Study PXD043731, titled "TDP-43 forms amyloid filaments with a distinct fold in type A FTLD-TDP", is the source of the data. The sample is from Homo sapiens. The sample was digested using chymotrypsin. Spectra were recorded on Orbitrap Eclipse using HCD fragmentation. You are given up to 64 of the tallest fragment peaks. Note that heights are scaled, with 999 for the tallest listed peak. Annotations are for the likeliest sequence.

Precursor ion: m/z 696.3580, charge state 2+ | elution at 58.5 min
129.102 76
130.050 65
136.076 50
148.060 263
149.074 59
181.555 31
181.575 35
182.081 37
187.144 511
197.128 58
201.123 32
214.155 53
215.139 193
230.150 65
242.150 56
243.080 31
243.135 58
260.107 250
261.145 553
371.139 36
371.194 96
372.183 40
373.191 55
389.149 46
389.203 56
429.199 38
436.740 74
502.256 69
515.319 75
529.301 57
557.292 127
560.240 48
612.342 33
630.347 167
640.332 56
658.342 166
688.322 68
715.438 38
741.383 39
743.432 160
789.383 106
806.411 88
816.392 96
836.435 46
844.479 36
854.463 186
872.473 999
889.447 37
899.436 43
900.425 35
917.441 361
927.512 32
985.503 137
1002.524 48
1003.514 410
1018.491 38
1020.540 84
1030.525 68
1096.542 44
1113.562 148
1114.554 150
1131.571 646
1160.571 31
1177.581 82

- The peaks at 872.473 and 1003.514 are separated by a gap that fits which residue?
  Observed 131.041, residue mass 131.040, matched to methionine (M).

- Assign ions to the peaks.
  130.050 y1-H2O, 148.060 y1, 187.144 a2, 197.128 b2-H2O, 214.155 int. QI-CO, 215.139 b2, 230.150 int. TK, 242.150 int. QI, 243.135 y2-H2O, 260.107 int. MQ, 261.145 y2, 371.139 int. EMQ-H2O, 371.194 y3-H2O, 373.191 int. MQI, 389.149 int. EMQ, 389.203 y3, 429.199 int. ADLE, 436.740 b8 2+, 502.256 b9 2+, 515.319 b5, 612.342 b6-H2O, 630.347 b6, 715.438 a7, 743.432 b7, 844.479 a8, 854.463 b8-H2O, 872.473 b8, 985.503 b9-H2O, 1003.514 b9, 1113.562 b10-H2O, 1114.554 b10-NH3, 1131.571 b10, 1177.581 y10

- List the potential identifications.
  TLTKADLEMQIE - confident